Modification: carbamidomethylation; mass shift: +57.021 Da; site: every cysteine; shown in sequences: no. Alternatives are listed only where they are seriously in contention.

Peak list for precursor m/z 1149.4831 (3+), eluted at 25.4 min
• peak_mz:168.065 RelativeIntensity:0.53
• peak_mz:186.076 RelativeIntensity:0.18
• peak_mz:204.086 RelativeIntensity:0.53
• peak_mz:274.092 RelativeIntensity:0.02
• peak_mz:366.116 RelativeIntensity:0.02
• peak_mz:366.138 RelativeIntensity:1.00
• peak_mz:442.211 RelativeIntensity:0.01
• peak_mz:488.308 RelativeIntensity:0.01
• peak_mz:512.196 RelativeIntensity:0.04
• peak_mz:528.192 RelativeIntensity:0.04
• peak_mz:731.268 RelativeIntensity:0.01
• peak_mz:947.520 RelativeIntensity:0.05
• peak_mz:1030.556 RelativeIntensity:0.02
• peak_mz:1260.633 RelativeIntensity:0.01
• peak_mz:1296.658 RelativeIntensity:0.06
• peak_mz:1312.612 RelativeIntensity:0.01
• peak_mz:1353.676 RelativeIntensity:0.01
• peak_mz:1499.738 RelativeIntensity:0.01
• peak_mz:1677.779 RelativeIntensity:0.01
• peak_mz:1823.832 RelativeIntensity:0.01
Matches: no reliable match

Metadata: Protease used: trypsin. Fragmentation was done with HCD.